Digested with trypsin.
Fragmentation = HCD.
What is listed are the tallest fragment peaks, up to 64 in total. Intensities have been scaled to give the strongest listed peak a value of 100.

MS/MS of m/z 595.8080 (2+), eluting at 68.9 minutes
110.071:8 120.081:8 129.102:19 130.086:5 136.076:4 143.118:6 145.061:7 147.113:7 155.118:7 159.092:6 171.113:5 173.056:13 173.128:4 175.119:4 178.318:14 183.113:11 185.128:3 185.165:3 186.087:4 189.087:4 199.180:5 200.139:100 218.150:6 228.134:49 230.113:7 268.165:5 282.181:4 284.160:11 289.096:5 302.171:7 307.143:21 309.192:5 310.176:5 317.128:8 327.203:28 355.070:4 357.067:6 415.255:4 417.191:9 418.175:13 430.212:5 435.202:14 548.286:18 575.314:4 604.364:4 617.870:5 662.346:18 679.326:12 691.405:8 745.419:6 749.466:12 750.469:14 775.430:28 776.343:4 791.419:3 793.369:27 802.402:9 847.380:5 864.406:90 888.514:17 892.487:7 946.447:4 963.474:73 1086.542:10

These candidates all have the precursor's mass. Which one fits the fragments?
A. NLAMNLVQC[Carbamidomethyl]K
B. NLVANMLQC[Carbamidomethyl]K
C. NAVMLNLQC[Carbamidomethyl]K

Answer: B, NLVANMLQC[Carbamidomethyl]K. The number of matched b and y ions is 6 for A, 10 for B and 5 for C.

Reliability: 99%
Fragment ions: y1-H2O = 129.10, y1-NH3 = 130.09, internal VA-CO = 143.12, y1 = 147.11, internal VA = 171.11, internal AN = 186.09, a2 = 200.14, b2 = 228.13, internal QC[Carbamidomethyl] = 289.10, y2 = 307.14, b3-H2O = 309.19, b3-NH3 = 310.18, internal ANM = 317.13, b3 = 327.20, y3-H2O = 417.19, y3-NH3 = 418.18, internal ANML = 430.21, y3 = 435.20, y4 = 548.29, y5 = 679.33, y6-NH3 = 776.34, y6 = 793.37, y7-NH3 = 847.38, y7 = 864.41, y8-NH3 = 946.45, y8 = 963.47